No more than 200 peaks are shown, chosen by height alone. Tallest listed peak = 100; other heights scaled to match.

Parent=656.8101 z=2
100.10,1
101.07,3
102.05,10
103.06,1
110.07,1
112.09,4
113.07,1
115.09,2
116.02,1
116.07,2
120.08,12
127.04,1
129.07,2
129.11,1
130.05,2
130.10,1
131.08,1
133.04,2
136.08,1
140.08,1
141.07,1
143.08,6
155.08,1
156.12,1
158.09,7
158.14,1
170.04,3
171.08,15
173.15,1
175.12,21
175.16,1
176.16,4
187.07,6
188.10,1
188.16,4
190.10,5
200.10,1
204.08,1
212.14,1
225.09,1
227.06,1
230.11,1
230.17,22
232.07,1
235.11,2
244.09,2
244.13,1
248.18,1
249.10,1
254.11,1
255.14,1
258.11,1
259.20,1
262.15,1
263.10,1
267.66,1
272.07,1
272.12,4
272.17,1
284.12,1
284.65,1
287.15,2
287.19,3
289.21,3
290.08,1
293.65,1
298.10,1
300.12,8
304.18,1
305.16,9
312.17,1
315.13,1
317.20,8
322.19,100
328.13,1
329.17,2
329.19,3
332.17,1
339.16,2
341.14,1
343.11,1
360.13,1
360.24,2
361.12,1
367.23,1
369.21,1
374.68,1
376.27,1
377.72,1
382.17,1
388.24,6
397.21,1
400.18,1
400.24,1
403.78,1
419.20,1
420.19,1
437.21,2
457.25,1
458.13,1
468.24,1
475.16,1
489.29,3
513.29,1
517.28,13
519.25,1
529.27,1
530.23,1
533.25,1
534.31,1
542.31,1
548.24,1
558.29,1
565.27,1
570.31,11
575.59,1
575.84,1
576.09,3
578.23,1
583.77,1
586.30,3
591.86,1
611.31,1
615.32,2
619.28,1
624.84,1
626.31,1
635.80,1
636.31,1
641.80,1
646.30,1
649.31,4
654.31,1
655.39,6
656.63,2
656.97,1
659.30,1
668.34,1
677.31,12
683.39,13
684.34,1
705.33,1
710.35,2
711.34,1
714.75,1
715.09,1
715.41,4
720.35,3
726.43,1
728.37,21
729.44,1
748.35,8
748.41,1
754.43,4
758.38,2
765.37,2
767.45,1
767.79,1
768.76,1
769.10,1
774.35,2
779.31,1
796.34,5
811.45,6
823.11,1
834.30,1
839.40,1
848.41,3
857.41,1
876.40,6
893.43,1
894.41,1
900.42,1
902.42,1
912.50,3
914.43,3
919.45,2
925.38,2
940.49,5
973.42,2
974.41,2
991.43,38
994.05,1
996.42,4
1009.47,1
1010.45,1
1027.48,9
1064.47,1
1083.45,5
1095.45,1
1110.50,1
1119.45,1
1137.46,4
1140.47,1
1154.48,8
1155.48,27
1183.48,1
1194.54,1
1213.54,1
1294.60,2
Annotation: 175.12 is y1, 322.19 is y2, 437.21 is y3, 565.27 is y4, 636.31 is y5, 796.34 is y6, 925.38 is y7, 996.42 is y8, 317.20 is b1, 388.24 is b2, 517.28 is b3, 677.31 is b4, 748.35 is b5, 876.40 is b6, 991.43 is b7, 158.09 is y1-NH3, 304.18 is y2-H2O, 305.16 is y2-NH3, 419.20 is y3-H2O, 420.19 is y3-NH3, 548.24 is y4-NH3, 619.28 is y5-NH3, 779.31 is y6-NH3, 659.30 is b4-H2O, 973.42 is b7-H2O, 974.41 is b7-NH3, 289.21 is a1, 360.24 is a2, 489.29 is a3, 649.31 is a4, 720.35 is a5, 848.41 is a6, 200.10 is internal AQ, 204.08 is internal C(cam)A-CO, 232.07 is internal C(cam)A, 235.11 is internal DF-CO, 244.09 is internal QD, 263.10 is internal DF, 272.07 is internal EC(cam)-H2O, 290.08 is internal EC(cam), 315.13 is internal AQD, 343.11 is internal AEC(cam)-H2O, 360.13 is internal C(cam)AQ, 361.12 is internal AEC(cam), 475.16 is internal C(cam)AQD, 101.07 is imm. Q, 102.05 is imm. E, 112.09 is imm. R-NH3, 120.08 is imm. F, 129.11 is imm. R, 133.04 is imm. C(cam), 230.17 is tag ion, 103.06 is imm. E M+1
Best match: (tmt)-SAEC(cam)AQDFR (high, 99%)
Modifications: a TMT 6/10/11-plex tag on the N-terminus and carbamidomethylation on C4 | Chemical formula: C51[13C]4H86N15[15N]O19S | Calculated mass: 1311.6080 Da | Error: -1.8 ppm | Cleavages seen: 8 of 8 | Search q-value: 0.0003 | Protein match: Uncharacterized protein (NEMVEDRAFT_v1g244093, A7SB97) | Organism: Nematostella vectensis | Measured neutral mass: 1311.606 Da | Residues the ladder does not order: none

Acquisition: Sample from Nematostella vectensis. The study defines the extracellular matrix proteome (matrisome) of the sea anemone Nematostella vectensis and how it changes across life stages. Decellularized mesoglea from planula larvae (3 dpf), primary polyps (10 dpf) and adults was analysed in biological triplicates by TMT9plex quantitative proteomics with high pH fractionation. Conditions of this sample: material: decellularized mesoglea (extracellular matrix). Proteins were cut into peptides with trypsin. The measurements were made on Q Exactive.